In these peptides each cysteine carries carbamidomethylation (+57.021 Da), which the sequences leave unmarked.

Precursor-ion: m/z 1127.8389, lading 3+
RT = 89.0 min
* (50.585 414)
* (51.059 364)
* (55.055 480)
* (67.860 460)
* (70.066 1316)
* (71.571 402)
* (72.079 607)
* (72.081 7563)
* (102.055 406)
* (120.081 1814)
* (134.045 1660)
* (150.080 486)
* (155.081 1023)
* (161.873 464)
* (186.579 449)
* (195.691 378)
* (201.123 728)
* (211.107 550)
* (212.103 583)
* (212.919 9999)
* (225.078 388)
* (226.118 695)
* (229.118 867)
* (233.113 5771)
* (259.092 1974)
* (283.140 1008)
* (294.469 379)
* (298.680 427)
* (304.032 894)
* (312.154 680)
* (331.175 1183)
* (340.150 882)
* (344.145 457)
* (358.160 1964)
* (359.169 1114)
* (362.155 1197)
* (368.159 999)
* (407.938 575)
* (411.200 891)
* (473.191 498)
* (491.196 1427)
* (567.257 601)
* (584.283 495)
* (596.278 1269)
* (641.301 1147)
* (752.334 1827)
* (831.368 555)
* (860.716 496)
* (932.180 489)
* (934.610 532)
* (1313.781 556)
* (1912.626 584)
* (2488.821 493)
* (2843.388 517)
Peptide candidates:
#1 FYGAQGGAPGGAPGGFPGAGGAGGAPAHEEGPSVEEVD (0.60)
Neutral mass: 3380.495 Da
Peak identities: 70.066 [imm. P]; 72.081 [imm. V]; 102.055 [imm. E]; 120.081 [imm. F]; 134.045 [y1]; 155.081 [internal PG]; 201.123 [internal VE-CO]; 211.107 [internal VE-H2O]; 212.103 [internal PGG]; 226.118 [internal GAP]; 229.118 [internal VE]; 233.113 [y2]; 259.092 [internal EE]; 283.140 [a2]; 340.150 [internal VEE-H2O]; 344.145 [y3-H2O]; 358.160 [internal VEE]; 359.169 [internal PGGF]; 362.155 [y3]; 368.159 [b3]; 411.200 [internal PGAGGA]; 473.191 [y4-H2O]; 491.196 [y4]; 567.257 [b5]; 752.334 [b8]; 831.368 [y8]

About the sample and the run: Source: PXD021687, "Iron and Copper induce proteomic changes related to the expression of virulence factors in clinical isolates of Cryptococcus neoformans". The origin of the sample is Cryptococcus neoformans VNI. Recorded for this sample: strain: clinical isolate 2807 (VNI); material: cytoplasmic protein extract of yeast cells; medium: minimal medium. Protease for the digest: trypsin. Spectra from Q Exactive HF.